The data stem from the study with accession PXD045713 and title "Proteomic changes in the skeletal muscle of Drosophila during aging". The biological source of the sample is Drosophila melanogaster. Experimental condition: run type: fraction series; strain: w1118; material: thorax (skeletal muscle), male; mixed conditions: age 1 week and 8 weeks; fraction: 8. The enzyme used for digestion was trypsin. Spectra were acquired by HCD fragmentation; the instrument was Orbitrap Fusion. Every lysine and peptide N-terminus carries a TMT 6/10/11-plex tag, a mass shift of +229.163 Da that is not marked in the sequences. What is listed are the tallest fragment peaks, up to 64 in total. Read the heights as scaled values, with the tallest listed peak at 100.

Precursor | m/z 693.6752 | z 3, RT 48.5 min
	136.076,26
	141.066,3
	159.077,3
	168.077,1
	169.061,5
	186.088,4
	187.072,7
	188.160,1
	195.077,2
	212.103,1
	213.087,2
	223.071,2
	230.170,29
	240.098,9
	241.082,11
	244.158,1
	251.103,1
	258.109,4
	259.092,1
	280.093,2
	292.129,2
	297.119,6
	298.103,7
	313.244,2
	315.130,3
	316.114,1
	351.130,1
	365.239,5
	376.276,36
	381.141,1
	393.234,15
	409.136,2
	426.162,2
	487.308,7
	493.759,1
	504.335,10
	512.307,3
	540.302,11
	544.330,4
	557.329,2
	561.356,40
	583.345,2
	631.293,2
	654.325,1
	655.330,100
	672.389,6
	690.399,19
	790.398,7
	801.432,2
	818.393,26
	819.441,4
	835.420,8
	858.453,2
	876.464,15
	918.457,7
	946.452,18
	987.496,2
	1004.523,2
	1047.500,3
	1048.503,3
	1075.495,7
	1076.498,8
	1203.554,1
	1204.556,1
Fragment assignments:
376.276 y1 +K
504.335 y2 +Q
561.356 y3 +G
690.399 y4 +E
819.441 y5 +E
876.464 y6 +G
1004.523 y7 +Q
393.234 b1 +Y
540.302 b2 +F
655.330 b3 +D
818.393 b4 +Y
946.452 b5 +Q
1075.495 b6 +E
1203.554 b7 +Q
487.308 y2-NH3
244.158 y2-NH3 2+
544.330 y3-NH3
672.389 y4-H2O
801.432 y5-H2O
858.453 y6-H2O
987.496 y7-NH3
493.759 y7-H2O 2+
365.239 a1
512.307 a2
790.398 a4
918.457 a5
1047.500 a6
159.077 internal GE-CO
169.061 internal GE-H2O
186.088 internal QG
187.072 internal GE
240.098 internal QE-H2O
241.082 internal EE-H2O
258.109 internal QE
259.092 internal EE
292.129 internal YQ
297.119 internal EQG-H2O
298.103 internal GEE-H2O
315.130 internal EQG
316.114 internal GEE
136.076 Y immonium
230.170 whole tag
1048.503 a6 13C
1076.498 b6 13C
1204.556 b7 13C
ID: YFDYQEQGEEGQK
P(correct): 0.99
Modifications: only the fixed ones
Chemical formula: C87[13C]8H137N19[15N]2O31
Monoisotopic mass: 2077.9998 Da
Precursor error: +1.9 ppm
Matched intensity: 92%
Bonds covered: 12 of 12
Organism: Drosophila melanogaster
Measured neutral mass: 2078.004 Da
Order taken from the database: none